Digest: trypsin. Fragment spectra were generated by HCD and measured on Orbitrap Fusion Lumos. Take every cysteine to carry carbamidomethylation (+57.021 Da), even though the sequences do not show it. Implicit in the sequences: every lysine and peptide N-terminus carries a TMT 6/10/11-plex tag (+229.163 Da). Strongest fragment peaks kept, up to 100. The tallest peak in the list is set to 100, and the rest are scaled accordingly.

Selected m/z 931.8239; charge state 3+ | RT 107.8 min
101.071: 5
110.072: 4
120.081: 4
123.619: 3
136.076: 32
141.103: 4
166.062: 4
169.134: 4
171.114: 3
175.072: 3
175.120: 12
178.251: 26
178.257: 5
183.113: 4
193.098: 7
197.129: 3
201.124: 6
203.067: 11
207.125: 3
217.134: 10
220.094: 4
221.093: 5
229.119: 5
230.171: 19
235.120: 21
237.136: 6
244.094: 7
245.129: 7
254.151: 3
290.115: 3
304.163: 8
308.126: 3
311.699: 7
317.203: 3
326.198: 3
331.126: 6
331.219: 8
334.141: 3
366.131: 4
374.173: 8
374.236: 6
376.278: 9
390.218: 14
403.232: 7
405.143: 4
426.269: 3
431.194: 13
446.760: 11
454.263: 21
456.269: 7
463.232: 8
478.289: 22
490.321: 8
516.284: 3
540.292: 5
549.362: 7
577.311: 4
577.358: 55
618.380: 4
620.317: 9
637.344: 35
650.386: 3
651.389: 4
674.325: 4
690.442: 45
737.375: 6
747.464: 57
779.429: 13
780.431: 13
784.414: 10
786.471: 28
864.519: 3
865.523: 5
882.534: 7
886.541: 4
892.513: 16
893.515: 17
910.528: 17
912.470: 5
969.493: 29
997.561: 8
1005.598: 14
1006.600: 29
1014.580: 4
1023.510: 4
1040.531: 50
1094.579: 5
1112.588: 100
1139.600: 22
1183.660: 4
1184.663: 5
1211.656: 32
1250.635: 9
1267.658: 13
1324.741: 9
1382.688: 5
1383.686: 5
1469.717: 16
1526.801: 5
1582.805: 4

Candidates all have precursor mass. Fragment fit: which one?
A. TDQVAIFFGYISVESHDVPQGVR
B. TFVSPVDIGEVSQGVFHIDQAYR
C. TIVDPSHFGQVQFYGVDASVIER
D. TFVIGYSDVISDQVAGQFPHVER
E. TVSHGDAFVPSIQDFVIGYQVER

D; TFVIGYSDVISDQVAGQFPHVER. A count of matched b and y ions gives 2 for A, 4 for B, 4 for C, 25 for D and 4 for E.

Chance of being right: 0.99
Peak identities: b8 (1112.588) | b5 (747.464) | b3 (577.358) | y9 (1040.531) | b4 (690.442) | y5 (637.344) | imm Y (136.076) | b9 (1211.656) | y8 (969.493) | b2 (478.289) | y10 (1139.600) | internal PH (235.120) | tag ion (230.171) | b6-H2O isotope (893.515) | b6 (910.528) | y13 (1469.717) | b6-H2O (892.513) | y11 (1267.658) | y1 (175.120) | internal SD (203.067) | y6 (784.414) | internal FP-CO (217.134) | y5-NH3 (620.317) | b10 (1324.741) | y11-NH3 (1250.635) | b1 (331.219) | b7 (997.561) | internal PHVE (463.232) | y2 (304.163) | y3 (403.232) | internal GY-CO (193.098) | internal FP (245.129) | internal DQ (244.094) | a6 (882.534) | a3 (549.362) | internal SDQ (331.126) | internal IS (201.124) | internal HV (237.136) | y12 isotope (1383.686) | a9 isotope (1184.663) | internal GY (221.093) | y12 (1382.688) | imm Q (101.071) | y7 (912.470) | internal VE (229.119) | b8-H2O (1094.579) | b12 (1526.801) | y4 (540.292) | imm H (110.072) | y9-NH3 (1023.510) | internal YSD (366.131) | internal IS-H2O (183.113) | a9 (1183.660) | imm F (120.081) | y14 (1582.805) | internal GYS-H2O (290.115) | internal GYS (308.126) | internal SD-CO (175.072) | internal IG (171.114) | internal PH-CO (207.125)